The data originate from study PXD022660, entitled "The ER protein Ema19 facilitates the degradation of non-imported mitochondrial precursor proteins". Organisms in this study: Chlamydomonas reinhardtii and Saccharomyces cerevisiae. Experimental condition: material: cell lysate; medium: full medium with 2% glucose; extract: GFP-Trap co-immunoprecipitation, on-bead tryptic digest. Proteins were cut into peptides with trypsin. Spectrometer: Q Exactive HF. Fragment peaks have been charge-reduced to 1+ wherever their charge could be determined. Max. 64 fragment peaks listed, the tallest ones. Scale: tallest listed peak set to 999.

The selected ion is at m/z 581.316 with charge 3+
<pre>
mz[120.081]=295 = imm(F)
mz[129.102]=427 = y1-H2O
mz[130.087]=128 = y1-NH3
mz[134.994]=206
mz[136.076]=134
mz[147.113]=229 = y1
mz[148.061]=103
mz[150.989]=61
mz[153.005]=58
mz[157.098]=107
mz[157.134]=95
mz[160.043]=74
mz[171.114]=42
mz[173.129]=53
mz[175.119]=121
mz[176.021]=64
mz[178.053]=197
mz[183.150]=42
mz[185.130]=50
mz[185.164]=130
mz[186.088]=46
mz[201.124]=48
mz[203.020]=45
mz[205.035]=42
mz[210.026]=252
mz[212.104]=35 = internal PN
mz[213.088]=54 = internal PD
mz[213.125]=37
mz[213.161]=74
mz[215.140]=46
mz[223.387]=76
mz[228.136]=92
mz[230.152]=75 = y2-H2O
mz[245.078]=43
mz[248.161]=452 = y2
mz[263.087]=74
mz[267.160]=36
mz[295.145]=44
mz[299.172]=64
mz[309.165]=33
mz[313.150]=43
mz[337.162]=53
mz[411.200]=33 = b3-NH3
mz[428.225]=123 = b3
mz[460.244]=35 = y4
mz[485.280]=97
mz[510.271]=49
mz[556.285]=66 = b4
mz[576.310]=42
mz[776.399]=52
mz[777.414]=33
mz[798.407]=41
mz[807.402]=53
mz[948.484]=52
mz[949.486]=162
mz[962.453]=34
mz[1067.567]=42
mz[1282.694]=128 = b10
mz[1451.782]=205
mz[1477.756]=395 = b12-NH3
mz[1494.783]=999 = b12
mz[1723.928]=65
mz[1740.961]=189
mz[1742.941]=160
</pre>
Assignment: [Carbamyl]-RLDQIFVRPNPDTK
Confidence: 40%